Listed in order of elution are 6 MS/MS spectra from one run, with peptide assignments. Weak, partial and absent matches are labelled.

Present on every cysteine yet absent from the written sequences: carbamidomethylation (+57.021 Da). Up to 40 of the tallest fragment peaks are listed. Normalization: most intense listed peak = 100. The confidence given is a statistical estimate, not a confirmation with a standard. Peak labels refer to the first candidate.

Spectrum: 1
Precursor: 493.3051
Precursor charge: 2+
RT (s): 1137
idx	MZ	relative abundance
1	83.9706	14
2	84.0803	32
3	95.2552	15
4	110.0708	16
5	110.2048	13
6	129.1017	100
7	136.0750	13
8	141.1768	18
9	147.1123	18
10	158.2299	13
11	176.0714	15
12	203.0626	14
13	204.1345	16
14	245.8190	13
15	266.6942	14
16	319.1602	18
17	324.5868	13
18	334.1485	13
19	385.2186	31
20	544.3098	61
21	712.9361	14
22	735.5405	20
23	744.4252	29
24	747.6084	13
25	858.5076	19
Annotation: y1 +K (147.1123) | y2 +G (204.1345) | y3 +N(deam) (319.1602) | y5 +PK (544.3098) | y7 +TV (744.4252) | y1-H2O (129.1017) | immonium K-NH3 (84.0803)
Possible sequences:
* KITVPKN(deam)GK (prob. 98%)
Precursor mass error: -1.1 ppm | Explained intensity: 49% | Bonds covered: 5 of 8

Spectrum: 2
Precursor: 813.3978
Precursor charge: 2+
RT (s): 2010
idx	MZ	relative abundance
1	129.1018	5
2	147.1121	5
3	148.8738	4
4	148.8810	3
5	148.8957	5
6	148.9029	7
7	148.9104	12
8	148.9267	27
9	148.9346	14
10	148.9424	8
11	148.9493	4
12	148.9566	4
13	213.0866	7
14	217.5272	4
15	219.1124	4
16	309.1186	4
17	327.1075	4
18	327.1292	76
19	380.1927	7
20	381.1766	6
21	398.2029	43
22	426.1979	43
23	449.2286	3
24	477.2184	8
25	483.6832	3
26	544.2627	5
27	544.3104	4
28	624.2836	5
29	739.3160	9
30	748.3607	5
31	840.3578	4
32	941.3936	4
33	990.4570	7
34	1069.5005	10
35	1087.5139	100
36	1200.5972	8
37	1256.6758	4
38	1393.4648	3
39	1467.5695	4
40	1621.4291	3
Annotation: y1 +K (147.1121) | y6 (748.3607) | y9 +GNA (990.4570) | y10 +P (1087.5139) | y10²⁺ (544.2627) | y11 +I (1200.5972) | b2 +(+26)-EG (213.0866) | b3 +N (327.1292) | b4 +V (426.1979) | y1-H2O (129.1018) | y10-H2O (1069.5005) | b3-H2O (309.1186) | a4 (398.2029) | PGNAH internal (477.2184) | PGNAHF internal (624.2836)
Possible sequences:
* (+26)-EGNVIPGNAHFDTTK (prob. 90%)
Precursor mass error: -2.1 ppm | Explained intensity: 68% | Bonds covered: 7 of 14

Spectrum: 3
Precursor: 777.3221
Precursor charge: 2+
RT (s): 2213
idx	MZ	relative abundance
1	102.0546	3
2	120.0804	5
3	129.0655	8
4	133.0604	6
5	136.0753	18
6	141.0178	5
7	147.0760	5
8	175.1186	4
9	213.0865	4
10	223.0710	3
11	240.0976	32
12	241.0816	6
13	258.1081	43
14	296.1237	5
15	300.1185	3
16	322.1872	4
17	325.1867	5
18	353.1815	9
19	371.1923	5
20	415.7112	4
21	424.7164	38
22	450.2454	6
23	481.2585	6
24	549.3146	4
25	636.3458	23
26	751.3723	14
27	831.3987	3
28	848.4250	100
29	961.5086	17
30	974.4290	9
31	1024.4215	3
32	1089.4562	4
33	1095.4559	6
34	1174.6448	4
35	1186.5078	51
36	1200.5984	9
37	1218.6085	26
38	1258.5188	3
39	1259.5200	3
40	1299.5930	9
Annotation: y1 +N (133.0604) | y2 +Y (296.1237) | b9 (1024.4215) | b10 +A (1095.4559) | b11 +Y (1258.5188) | immonium E (102.0546) | immonium Y (136.0753) | b11+i (1259.5200)
Possible sequences:
* GDIDIEHDEAYYN (prob. 65%)
* something else (prob. 35%)

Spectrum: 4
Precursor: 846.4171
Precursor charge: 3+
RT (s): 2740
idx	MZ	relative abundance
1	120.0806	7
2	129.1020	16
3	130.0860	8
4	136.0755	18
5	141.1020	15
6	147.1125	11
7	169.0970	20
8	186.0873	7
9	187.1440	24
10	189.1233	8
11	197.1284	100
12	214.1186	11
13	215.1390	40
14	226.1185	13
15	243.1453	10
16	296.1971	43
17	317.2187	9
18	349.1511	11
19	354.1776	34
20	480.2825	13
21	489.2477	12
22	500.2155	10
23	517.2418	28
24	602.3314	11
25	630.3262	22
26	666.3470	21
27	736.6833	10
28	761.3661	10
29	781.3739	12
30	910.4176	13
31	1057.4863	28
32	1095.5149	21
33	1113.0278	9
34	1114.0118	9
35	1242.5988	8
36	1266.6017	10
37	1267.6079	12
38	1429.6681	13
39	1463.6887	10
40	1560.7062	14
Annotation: -
Possible sequences: unidentified

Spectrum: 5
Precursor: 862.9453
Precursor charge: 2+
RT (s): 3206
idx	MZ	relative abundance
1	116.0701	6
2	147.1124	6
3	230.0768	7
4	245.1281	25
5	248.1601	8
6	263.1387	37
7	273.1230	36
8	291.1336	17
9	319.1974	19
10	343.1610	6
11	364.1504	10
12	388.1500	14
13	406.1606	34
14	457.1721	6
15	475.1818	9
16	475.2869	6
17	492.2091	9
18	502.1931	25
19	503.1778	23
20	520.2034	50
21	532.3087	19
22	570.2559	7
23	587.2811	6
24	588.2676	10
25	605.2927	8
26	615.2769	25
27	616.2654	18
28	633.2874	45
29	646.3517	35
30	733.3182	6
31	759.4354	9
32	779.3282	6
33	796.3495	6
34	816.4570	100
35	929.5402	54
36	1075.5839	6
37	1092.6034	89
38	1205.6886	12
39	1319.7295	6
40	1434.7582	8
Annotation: y1 +K (147.1124) | y2 +T (248.1601) | y3 +A (319.1974) | y5 +GV (475.2869) | y6 +G (532.3087) | y7 +N (646.3517) | y8 +I (759.4354) | y9 +G (816.4570) | y10 +I (929.5402) | y11 +Y (1092.6034) | y12 +I (1205.6886) | y13 +N (1319.7295) | y14 +D (1434.7582) | b2 +(ac)-TF (291.1336) | b3 +D (406.1606) | b4 +N (520.2034) | b5 +I (633.2874) | b6 +Y (796.3495) | y11-NH3 (1075.5839) | b2-H2O (273.1230) | b3-H2O (388.1500) | b4-H2O (502.1931) | b4-NH3 (503.1778) | b5-H2O (615.2769) | b5-NH3 (616.2654) | b6-NH3 (779.3282) | a1 (116.0701) | a2 (263.1387) | a4 (492.2091) | a5 (605.2927) | DN internal (230.0768) | DNI internal (343.1610)
Possible sequences:
* (ac)-TFDNIYIGINGGVATK (prob. 45%)
* something else (prob. 55%)

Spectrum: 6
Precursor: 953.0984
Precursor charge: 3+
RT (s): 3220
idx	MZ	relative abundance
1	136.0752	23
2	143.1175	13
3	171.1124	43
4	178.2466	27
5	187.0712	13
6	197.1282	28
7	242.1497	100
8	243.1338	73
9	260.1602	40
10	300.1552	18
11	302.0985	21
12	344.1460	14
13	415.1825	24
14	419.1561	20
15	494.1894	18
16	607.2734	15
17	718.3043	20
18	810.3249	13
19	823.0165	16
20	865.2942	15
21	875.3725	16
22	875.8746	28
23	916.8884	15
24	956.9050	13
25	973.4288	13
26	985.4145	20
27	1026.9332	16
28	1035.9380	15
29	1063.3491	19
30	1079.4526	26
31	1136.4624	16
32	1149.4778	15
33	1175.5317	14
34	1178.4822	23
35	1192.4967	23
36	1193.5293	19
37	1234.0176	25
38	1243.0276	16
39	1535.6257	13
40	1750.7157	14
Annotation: y2 +QL (260.1602) | b2 +IG (171.1124) | b3 +E (300.1552) | b4 +D (415.1825) | b10 (1079.4526) | b21²⁺ (1192.4967) | b22²⁺ +T (1243.0276) | y2-H2O (242.1497) | y2-NH3 (243.1338) | b7-H2O (718.3043) | b22-H2O²⁺ (1234.0176) | a2 (143.1175) | GE internal (187.0712) | GED internal (302.0985) | IDD internal (344.1460) | immonium Y (136.0752)
Possible sequences:
* IGEDGYTIDDILVHDAHCEDDTLQL (prob. 90%)
Precursor mass error: -0.9 ppm | Explained intensity: 54% | Bonds covered: 7 of 24

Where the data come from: The material is from Prevotella intermedia ATCC 25611 = DSM 20706. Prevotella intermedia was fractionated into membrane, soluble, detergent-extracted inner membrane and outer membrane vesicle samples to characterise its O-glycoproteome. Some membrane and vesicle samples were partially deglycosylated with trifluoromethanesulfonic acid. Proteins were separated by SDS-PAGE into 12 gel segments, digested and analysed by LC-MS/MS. The digesting enzyme was trypsin. Measurements were performed with Orbitrap Fusion Lumos as the instrument.